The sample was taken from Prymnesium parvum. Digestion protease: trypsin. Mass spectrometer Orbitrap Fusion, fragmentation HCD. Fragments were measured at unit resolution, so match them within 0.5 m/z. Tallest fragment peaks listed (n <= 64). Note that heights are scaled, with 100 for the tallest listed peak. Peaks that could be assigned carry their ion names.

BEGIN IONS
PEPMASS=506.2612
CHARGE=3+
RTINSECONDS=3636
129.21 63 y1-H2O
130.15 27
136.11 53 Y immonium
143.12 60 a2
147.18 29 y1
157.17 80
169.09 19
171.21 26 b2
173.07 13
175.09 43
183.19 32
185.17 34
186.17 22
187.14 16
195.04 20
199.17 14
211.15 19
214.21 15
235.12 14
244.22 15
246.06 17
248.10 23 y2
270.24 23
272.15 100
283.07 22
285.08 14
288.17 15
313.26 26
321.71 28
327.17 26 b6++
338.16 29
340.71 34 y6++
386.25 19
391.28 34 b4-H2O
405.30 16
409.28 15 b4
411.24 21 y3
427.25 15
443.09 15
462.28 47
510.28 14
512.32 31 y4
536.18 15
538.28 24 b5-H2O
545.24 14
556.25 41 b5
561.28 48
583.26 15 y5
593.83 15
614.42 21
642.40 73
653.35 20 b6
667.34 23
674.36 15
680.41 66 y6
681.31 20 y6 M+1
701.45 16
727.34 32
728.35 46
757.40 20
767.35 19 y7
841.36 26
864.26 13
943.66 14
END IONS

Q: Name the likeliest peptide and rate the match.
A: IGHTFPPSPATYTK
Confidence: 0.99

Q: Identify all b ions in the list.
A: b2, b4, b5 and b6.

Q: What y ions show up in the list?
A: y1, y2, y3, y4, y5, y6 and y7.

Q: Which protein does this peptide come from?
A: Uncharacterized protein (AB1Y20_004177, A0AB34J760), residues 161 to 174.